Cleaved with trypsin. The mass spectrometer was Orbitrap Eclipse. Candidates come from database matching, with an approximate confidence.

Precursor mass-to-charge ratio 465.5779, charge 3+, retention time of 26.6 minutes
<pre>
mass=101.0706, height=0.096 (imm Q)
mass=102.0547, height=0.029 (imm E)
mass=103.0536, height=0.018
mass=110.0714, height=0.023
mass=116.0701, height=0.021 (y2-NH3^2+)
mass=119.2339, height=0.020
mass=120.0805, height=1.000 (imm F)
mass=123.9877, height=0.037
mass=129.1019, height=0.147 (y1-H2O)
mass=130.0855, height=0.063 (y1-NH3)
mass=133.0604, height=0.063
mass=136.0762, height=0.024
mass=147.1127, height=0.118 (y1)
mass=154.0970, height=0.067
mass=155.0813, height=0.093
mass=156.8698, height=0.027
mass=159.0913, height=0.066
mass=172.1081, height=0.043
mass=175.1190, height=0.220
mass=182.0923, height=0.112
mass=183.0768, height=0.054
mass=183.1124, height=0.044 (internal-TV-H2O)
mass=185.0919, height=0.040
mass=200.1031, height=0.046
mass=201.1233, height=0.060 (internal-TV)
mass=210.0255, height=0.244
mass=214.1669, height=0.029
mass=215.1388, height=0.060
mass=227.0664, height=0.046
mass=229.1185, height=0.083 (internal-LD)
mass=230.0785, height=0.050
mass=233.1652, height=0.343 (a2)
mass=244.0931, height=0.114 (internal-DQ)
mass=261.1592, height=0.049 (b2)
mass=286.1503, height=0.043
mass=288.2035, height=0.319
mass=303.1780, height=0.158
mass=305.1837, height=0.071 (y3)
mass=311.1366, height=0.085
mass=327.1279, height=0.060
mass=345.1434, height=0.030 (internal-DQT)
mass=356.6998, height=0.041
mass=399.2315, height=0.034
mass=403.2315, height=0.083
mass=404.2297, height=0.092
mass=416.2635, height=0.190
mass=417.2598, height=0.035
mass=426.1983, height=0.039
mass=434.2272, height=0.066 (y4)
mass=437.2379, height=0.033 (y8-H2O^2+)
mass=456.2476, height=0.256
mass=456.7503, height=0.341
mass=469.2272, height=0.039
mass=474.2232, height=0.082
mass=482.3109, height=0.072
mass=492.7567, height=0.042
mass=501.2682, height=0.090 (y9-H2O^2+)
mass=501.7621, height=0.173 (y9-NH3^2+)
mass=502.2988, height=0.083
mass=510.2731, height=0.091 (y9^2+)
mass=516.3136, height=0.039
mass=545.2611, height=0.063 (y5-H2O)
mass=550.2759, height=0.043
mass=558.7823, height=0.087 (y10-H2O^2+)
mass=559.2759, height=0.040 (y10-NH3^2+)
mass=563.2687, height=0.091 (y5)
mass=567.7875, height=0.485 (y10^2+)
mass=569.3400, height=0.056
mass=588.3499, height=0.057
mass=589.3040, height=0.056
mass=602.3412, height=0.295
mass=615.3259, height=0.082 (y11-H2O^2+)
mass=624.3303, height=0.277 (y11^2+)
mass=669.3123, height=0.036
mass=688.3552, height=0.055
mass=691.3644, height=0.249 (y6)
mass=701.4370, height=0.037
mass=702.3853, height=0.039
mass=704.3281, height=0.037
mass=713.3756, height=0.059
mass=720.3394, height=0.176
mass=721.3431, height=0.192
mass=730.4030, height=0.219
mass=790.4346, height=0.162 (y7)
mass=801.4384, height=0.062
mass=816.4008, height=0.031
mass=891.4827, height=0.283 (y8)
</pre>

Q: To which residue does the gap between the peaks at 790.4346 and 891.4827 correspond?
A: Observed 101.0481, residue mass 101.0477, matched to threonine (T).

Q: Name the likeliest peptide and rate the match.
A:
* FLDQTVKEEGTK | almost certain

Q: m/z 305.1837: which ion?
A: m/z 305.1837 is labelled y3, which refers to the last 3 residues (GTK), charge 1+.